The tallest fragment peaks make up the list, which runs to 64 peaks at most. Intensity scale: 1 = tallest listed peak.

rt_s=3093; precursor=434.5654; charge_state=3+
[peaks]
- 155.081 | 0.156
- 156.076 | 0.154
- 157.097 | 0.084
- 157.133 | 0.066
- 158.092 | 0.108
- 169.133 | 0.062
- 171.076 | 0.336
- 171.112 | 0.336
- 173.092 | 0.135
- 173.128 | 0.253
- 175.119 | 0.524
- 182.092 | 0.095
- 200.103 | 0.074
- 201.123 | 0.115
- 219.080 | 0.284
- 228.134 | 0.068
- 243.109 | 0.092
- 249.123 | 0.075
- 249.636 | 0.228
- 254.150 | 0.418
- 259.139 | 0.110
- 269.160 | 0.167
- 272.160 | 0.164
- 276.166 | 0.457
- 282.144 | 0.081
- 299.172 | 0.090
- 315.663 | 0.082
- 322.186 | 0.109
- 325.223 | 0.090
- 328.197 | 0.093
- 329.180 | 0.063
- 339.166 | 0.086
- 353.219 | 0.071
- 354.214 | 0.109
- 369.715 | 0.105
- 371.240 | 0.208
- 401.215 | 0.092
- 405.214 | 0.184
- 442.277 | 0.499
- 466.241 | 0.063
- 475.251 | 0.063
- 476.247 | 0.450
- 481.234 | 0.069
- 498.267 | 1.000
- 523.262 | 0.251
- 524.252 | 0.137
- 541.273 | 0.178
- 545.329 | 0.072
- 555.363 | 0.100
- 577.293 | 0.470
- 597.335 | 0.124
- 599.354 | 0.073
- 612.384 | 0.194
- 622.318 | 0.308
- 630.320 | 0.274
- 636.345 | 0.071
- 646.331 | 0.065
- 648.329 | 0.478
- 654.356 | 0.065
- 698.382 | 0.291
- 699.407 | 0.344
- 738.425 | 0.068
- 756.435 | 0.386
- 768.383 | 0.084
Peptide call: QAVGAGGIATAETR - 99%
Mods: none | Formula: C53H92N18O20 | Monoisotopic mass: 1300.6735 Da | Mass error: +0.6 ppm | Explained intensity: 35% | Backbone bonds with an ion: 8 of 13 | Protein: Protein HflC (hflC, Q5LTT2) | Position in protein: 101-114 | Neutral mass: 1300.674 Da
Marked peaks: 158.092 -> y1-NH3, 175.119 -> y1, 182.092 -> b2-H2O, 200.103 -> b2, 228.134 -> int. AVG, 243.109 -> int. GAGG, 259.139 -> y2-NH3, 276.166 -> y2, 282.144 -> b3-NH3, 299.172 -> b3, 315.663 -> y6-H2O++, 339.166 -> b4-NH3, 466.241 -> b6-H2O, 476.247 -> y4, 523.262 -> b7-H2O, 524.252 -> b7-NH3, 541.273 -> b7, 577.293 -> y5, 630.320 -> y6-H2O, 636.345 -> b8-H2O, 648.329 -> y6, 654.356 -> b8
Probably co-isolated: LGSGIAPVR (2+), giving 171.112 -> b2, 371.240 -> y3, 442.277 -> y4, 555.363 -> y5, 612.384 -> y6, 756.435 -> y8

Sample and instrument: The study's record names Alteromonas macleodii and Ruegeria pomeroyi DSS-3. Protease: trypsin. Spectra were acquired on Orbitrap Fusion.